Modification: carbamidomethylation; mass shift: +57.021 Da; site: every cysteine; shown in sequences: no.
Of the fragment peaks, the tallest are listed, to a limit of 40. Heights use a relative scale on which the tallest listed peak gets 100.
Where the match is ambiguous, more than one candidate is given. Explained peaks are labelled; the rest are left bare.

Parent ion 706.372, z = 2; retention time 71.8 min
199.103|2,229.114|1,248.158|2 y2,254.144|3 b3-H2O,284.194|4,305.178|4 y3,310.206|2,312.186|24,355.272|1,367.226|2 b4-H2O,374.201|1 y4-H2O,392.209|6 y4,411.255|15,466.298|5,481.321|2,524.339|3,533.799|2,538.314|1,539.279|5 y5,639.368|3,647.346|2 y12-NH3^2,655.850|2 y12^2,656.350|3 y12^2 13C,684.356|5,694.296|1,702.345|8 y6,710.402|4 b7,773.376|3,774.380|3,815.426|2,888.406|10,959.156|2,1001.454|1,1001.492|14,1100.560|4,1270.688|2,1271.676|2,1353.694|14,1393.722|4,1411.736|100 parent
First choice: TGLIIDPYFSGTK
Conf.: probable, 90%
Formula: C66H102N14O20
Share of listed intensity explained: 52%
Cleavages seen: 6 of 12

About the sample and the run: Peptides were generated by digestion with trypsin.